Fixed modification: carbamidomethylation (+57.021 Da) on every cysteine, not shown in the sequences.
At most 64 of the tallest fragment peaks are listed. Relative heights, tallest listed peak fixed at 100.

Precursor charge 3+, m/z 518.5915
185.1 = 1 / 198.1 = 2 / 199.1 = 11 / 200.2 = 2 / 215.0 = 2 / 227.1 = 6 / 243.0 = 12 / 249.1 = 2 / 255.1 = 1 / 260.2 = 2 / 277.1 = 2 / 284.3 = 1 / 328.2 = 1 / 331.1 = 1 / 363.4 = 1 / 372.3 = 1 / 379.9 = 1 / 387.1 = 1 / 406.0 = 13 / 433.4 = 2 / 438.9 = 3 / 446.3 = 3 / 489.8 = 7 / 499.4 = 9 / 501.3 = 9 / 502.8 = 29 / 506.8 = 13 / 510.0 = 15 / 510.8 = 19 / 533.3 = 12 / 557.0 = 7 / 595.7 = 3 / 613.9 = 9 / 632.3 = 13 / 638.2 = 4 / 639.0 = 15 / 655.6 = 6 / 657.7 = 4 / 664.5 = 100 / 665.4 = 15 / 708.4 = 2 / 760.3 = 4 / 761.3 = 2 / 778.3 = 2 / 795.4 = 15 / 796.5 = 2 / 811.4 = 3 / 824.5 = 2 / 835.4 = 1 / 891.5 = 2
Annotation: y7 (811.4); y7++ (406.0); y8++ +W (499.4); y10++ +ND (613.9); y11++ +T (664.5); b2 +[Delta:H(2)C(2)]-SL (227.1); a2 (199.1)
Proposed sequence: [Delta:H(2)C(2)]-SLTNDWEDHLAVK [35%]
Observed mass: 1552.753 Da

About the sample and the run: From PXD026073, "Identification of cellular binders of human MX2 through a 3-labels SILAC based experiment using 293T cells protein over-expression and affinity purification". The origin of the sample is Homo sapiens. Conditions of this sample: strain: 293T; material: cell lysate; extract: streptavidin affinity purification. Cleavage enzyme: trypsin. The data come from LTQ Orbitrap Velos. The fragment scans are low resolution (about ±0.5 m/z).